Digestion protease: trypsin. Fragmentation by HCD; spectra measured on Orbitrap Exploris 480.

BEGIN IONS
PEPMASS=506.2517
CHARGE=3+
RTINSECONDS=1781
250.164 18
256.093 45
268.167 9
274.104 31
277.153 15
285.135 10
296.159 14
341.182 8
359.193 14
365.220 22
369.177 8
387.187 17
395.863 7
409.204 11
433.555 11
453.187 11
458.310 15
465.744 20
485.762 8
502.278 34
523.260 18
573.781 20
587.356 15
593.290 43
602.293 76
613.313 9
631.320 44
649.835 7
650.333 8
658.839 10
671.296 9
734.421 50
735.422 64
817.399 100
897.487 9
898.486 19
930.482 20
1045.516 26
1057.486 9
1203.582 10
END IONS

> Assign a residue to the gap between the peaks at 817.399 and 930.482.
Gap 113.083: leucine or isoleucine (L/I), residue mass 113.084.

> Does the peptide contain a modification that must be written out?
Negative.

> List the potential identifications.
1. EALGTDIWEHFAK | near certain

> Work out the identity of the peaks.
365.220 (y3 +FAK), 502.278 (y4 +H), 631.320 (y5 +E), 817.399 (y6 +W), 409.204 (y6++), 930.482 (y7 +I), 465.744 (y7++), 1045.516 (y8 +D), 523.260 (y8++), 573.781 (y9++ +T), 1203.582 (y10 +G), 602.293 (y10++), 658.839 (y11++ +L), 613.313 (y5-H2O), 593.290 (y10-H2O++), 649.835 (y11-H2O++), 296.159 (b3-H2O), 256.093 (internal GTD-H2O), 274.104 (internal GTD), 285.135 (internal HF), 387.187 (internal LGTD), 453.187 (internal WEH), 650.333 (y11-H2O++ isotope)
Probable second peptide in the scan: LYFEGLIR, 2+, precursor 505.79. Ions: 277.153 (b2), 458.310 (y4), 587.356 (y5), 734.421 (y6), 897.487 (y7)